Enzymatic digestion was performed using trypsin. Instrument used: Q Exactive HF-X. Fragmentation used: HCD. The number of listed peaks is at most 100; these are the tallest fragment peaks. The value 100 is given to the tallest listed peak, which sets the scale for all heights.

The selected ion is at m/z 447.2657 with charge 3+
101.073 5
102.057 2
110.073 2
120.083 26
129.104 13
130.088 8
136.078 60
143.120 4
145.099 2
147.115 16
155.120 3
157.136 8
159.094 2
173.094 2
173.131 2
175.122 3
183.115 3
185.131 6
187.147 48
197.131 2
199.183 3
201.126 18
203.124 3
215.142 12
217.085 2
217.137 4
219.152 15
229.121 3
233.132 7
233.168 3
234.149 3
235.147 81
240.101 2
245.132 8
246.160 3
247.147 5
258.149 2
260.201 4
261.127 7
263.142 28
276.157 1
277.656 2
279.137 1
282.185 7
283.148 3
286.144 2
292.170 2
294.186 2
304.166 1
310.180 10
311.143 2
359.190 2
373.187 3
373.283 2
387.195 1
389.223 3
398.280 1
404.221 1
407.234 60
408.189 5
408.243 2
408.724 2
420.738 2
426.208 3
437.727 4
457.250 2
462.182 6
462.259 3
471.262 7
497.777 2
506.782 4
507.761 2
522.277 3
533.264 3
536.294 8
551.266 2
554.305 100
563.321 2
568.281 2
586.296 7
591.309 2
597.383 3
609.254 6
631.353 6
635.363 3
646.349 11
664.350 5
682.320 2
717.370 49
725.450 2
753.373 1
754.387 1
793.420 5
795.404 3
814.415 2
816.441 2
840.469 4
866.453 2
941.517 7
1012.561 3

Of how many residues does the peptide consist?
Residues: 12.

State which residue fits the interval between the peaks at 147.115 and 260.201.
A residue mass of 113.084, that of leucine or isoleucine (L/I), matches the observed gap of 113.086.

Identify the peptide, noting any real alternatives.
- TLLATDQSHLLK, 99%

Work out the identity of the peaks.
{"187.147": "y3²⁺", "147.115": "y1", "129.104": "y1-H2O", "215.142": "b2", "130.088": "y1-NH3", "941.517": "y8", "471.262": "y8²⁺", "101.073": "Imm-Q", "506.782": "y9²⁺", "840.469": "y7", "260.201": "y2", "462.259": "y8-H2O²⁺", "1012.561": "y9", "597.383": "y5", "497.777": "y9-H2O²⁺", "563.321": "y10²⁺", "110.073": "Imm-H", "197.131": "b2-H2O", "420.738": "y7²⁺", "373.283": "y3"}

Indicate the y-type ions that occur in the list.
y1, y2, y3, y5, y7, y8, y9 and y10.

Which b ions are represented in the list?
b2.

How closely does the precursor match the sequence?
Calculated m/z: 447.2575; error: +18.3 ppm.

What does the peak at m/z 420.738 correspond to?
The peak at m/z 420.738 is assigned to y7²⁺, which represents the last 7 residues (DQSHLLK), charge 2+.